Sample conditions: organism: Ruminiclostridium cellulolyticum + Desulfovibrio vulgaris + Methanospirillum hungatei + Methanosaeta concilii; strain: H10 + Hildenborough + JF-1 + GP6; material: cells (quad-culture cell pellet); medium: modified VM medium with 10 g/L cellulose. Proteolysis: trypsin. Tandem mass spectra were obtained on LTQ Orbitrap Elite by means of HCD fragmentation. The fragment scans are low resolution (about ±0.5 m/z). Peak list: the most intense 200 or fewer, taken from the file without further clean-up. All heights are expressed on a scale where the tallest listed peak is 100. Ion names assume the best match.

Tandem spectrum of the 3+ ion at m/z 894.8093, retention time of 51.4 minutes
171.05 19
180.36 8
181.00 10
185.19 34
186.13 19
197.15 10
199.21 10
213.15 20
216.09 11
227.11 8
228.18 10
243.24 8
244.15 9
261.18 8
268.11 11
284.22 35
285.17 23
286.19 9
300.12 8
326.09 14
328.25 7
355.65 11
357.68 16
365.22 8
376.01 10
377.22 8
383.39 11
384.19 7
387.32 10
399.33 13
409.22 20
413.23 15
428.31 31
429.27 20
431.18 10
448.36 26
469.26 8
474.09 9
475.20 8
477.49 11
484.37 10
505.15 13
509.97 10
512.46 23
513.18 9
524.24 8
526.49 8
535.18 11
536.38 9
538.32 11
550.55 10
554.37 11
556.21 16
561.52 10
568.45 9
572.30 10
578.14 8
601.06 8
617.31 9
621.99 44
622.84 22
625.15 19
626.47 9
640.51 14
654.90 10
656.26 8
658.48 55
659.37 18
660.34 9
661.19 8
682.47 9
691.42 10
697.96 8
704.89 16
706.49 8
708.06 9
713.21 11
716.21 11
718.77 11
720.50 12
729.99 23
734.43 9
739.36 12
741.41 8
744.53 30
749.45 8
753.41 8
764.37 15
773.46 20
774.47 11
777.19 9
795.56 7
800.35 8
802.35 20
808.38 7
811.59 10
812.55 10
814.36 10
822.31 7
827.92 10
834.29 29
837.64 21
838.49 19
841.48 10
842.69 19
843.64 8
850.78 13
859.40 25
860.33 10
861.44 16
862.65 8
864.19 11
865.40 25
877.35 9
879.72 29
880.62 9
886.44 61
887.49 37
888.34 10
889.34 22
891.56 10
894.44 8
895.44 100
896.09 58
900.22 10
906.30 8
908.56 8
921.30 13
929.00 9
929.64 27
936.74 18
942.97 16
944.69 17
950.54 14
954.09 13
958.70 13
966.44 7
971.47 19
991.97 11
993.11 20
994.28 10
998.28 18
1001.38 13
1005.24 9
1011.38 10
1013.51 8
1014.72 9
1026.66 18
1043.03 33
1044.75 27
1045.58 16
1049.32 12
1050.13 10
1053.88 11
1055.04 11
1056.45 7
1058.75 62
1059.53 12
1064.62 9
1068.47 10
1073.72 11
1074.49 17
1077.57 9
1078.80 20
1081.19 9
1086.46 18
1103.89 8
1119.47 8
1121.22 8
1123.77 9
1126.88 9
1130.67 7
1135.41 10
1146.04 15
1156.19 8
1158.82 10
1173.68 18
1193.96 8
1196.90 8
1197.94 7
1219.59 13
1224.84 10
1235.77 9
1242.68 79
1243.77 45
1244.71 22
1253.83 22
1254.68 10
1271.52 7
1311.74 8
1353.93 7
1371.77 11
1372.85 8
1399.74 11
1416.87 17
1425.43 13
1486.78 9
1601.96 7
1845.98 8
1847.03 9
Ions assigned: 448.36 y4; 561.52 y5 +I; 658.48 y6 +P; 773.46 y7 +D; 886.44 y8 +L; 1044.75 y10 +SA; 1242.68 y12 +PT; 621.99 y12^2+; 1371.77 y13 +E; 1486.78 y14 +D; 1845.98 y17 +VLM[Oxidation]; 1235.77 y23^2+; 213.15 b2 +VL; 284.22 b3 +A; 383.39 b4 +V; 512.46 b5 +E; 837.64 b8 +PEV; 936.74 b9 +V; 1311.74 b12 +LM[Oxidation]D; 185.19 a2; 659.37 y6 iso1; 774.47 y7 iso1; 887.49 y8 iso1; 1045.58 y10 iso1; 1243.77 y12 iso1; 1372.85 y13 iso1; 1847.03 y17 iso1
Call: VLAVEPEVVLM[Oxidation]DEPTSALDPISTLK
Confidence: secure, 99%
Also possible: -
PTMs: oxidation on M11
Monoisotopic mass: 2681.4085 Da
Error: -0.9 ppm
Intensity explained: 23%
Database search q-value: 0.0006
From protein: Phosphate ABC transporter, ATPase subunit (Ccel_2104, B8I416)
Organism: Ruminiclostridium cellulolyticum
Precursor neutral mass: 2681.406 Da